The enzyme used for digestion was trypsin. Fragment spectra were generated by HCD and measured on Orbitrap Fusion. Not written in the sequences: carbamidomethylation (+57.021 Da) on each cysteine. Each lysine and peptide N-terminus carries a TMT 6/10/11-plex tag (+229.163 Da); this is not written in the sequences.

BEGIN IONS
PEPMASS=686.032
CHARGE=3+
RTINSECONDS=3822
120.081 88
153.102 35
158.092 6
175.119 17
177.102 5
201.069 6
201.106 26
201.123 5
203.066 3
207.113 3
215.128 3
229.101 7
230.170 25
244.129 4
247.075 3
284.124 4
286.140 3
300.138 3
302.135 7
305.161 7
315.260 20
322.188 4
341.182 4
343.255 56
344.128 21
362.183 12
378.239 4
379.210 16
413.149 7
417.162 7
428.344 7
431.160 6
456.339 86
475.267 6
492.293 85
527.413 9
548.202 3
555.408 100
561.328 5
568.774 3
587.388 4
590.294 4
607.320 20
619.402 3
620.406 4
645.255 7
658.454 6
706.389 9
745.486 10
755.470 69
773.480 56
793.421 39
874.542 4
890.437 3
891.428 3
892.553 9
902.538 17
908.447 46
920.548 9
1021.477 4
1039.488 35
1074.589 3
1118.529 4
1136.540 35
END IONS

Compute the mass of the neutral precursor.
2055.074 Da, calculated as (m/z − 1.00728) × 3.

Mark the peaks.
555.408 b3
120.081 imm F
456.339 b2
492.293 y4
755.470 b5-18
343.255 b1
773.480 b5
908.447 y8
793.421 y7
1039.488 y9
1136.540 y10
201.106 PM-28 internal
230.170 whole tag
344.128 PMD internal
607.320 y5
315.260 a1
175.119 y1
902.538 b6-18
379.210 y3
362.183 y3-17
745.486 a5
527.413 a3
892.553 a6
706.389 y6
920.548 b6
229.101 PM internal
428.344 a2
645.255 PMDSVD internal
302.135 DSV internal
417.162 DSVD internal
305.161 y2-17
431.160 PMDS internal
158.092 y1-17
475.267 y4-17
322.188 y2
1118.529 y10-18
284.124 DSV-18 internal
590.294 y5-17
1021.477 y9-18
203.066 DS internal
286.140 DIG internal
890.437 y8-18
247.075 MD internal
891.428 y8-17
568.774 y10^2

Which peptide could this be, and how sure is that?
{"IIVMSFPMDSVDIGFR": "firm"}

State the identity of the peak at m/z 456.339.
Assignment for m/z 456.339: b2, i.e. the first 2 residues (II), charge 1+.

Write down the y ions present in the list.
y1, y2, y3, y4, y5, y6, y7, y8, y9 and y10.

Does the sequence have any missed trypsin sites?
The peptide contains none.

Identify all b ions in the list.
b1, b2, b3, b5 and b6.